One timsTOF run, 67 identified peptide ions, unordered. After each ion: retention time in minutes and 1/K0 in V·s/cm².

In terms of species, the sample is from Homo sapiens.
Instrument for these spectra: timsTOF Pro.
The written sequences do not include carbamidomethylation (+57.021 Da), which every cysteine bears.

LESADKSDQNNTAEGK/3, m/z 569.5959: 11.4 min, 1/K0 0.782
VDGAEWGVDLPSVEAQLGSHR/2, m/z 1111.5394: 75.7 min, 1/K0 1.262
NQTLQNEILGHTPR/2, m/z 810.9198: 46.5 min, 1/K0 1.095
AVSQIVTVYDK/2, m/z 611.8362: 45.7 min, 1/K0 0.929
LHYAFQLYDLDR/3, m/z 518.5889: 65.9 min, 1/K0 0.795
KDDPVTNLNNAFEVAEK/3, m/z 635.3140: 59.1 min, 1/K0 0.901
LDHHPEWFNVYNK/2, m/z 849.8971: 45.9 min, 1/K0 1.069
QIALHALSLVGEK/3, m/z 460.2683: 57.0 min, 1/K0 0.831
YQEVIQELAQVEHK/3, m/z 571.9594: 57.8 min, 1/K0 0.858
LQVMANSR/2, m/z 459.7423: 24.7 min, 1/K0 0.818
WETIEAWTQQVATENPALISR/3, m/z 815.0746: 91.1 min, 1/K0 0.933
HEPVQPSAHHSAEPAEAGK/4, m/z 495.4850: 15.1 min, 1/K0 0.851
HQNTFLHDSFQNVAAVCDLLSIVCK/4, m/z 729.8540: 97.0 min, 1/K0 0.976
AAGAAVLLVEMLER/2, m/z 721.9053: 99.1 min, 1/K0 1.002
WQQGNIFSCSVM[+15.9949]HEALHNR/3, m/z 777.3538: 47.4 min, 1/K0 1.005
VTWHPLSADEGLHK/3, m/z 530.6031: 40.3 min, 1/K0 0.825
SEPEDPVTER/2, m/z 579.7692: 27.6 min, 1/K0 0.867
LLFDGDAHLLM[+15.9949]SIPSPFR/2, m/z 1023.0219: 95.9 min, 1/K0 1.264
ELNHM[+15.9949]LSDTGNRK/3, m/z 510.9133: 15.0 min, 1/K0 0.802
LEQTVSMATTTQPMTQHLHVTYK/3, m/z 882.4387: 52.3 min, 1/K0 1.050
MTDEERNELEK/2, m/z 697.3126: 20.8 min, 1/K0 0.965
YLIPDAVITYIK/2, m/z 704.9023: 88.0 min, 1/K0 1.025
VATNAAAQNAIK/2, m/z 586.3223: 24.1 min, 1/K0 0.885
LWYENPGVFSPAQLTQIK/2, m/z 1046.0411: 88.4 min, 1/K0 1.204
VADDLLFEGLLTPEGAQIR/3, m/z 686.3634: 97.5 min, 1/K0 0.862
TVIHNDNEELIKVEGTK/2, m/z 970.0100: 109.8 min, 1/K0 1.224
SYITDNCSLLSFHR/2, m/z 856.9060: 60.3 min, 1/K0 1.128
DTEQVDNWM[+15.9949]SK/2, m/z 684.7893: 34.0 min, 1/K0 0.946
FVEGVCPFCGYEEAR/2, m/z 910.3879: 61.5 min, 1/K0 1.100
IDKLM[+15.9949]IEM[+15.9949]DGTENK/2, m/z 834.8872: 33.1 min, 1/K0 1.050
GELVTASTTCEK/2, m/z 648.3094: 27.4 min, 1/K0 0.947
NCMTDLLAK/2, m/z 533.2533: 50.8 min, 1/K0 0.897
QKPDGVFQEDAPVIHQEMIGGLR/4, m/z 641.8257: 63.0 min, 1/K0 0.933
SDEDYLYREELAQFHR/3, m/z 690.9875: 57.3 min, 1/K0 0.929
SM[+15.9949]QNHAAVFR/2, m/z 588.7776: 15.5 min, 1/K0 0.904
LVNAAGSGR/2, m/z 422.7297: 11.3 min, 1/K0 0.772
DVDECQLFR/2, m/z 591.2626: 50.1 min, 1/K0 0.893
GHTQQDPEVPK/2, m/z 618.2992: 15.6 min, 1/K0 0.897
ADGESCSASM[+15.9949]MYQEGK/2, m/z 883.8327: 28.5 min, 1/K0 1.027
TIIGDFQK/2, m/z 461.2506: 42.8 min, 1/K0 0.807
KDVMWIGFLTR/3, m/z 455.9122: 74.8 min, 1/K0 0.765
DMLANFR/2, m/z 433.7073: 51.3 min, 1/K0 0.812
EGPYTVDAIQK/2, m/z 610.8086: 39.4 min, 1/K0 0.926
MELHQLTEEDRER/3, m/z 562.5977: 31.4 min, 1/K0 0.853
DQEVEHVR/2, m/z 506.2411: 13.2 min, 1/K0 0.835
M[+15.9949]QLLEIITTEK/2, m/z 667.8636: 65.1 min, 1/K0 0.964
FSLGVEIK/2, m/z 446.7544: 58.1 min, 1/K0 0.805
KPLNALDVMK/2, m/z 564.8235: 40.9 min, 1/K0 0.920
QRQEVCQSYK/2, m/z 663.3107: 10.3 min, 1/K0 0.932
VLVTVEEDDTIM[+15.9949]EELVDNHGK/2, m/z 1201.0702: 66.5 min, 1/K0 1.312
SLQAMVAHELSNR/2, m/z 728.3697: 54.0 min, 1/K0 1.043
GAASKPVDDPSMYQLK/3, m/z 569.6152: 40.0 min, 1/K0 0.822
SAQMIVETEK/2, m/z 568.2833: 30.5 min, 1/K0 0.878
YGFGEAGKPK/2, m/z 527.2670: 22.0 min, 1/K0 0.890
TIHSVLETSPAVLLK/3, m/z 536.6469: 64.3 min, 1/K0 0.881
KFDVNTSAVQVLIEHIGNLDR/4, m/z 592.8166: 92.3 min, 1/K0 0.866
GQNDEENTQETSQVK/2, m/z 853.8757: 18.6 min, 1/K0 1.026
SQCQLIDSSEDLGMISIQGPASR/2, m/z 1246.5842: 77.8 min, 1/K0 1.295
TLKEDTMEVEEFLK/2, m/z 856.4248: 67.5 min, 1/K0 1.138
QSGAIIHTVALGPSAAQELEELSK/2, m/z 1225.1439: 77.1 min, 1/K0 1.323
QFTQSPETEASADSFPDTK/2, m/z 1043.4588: 47.5 min, 1/K0 1.161
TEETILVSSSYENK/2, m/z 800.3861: 45.6 min, 1/K0 1.042
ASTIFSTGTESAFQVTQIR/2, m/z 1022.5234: 75.2 min, 1/K0 1.213
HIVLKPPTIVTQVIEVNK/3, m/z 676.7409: 68.6 min, 1/K0 0.988
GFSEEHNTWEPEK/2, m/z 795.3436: 33.7 min, 1/K0 1.041
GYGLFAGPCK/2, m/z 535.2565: 47.6 min, 1/K0 0.878
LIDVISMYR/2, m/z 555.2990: 68.1 min, 1/K0 0.901